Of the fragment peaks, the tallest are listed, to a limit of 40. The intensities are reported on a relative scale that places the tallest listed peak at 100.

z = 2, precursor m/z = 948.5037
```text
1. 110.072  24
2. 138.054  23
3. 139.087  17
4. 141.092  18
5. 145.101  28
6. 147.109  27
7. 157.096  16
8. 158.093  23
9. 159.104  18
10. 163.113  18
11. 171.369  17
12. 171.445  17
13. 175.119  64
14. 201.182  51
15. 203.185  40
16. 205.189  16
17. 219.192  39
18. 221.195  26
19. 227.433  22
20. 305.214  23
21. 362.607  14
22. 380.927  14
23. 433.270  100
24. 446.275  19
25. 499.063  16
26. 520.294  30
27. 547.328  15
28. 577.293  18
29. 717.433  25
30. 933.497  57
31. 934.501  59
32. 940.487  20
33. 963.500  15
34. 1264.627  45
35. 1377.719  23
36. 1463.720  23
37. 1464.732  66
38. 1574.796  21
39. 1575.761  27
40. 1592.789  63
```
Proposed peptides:
1) (+304.21)-QSLSQDSEAVTSALR, high, 99%
Modified residues: an iTRAQ 8-plex tag on the N-terminus
Calculated mass: 1894.9903 Da
Explained intensity: 38%
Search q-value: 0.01
Interpreted peaks: 158.093 (y1-NH3+); 175.119 (y1+); 305.214 (cleaved tag); 433.270 (b1+); 446.275 (y4+); 520.294 (b2+); 547.328 (y5+); 717.433 (y7+); 933.497 (y9+); 934.501 (y9+ M+1); 963.500 (b6+); 1463.720 (y14+)

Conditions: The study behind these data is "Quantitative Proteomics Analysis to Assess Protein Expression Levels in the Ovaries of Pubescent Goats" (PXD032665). The sample material stems from Capra hircus. Conditions of this sample: strain: Anhui white goat; material: ovary; itraq mix: prepubertal and pubertal ovaries. Cleaved with trypsin. The instrument in this experiment was Q Exactive HF.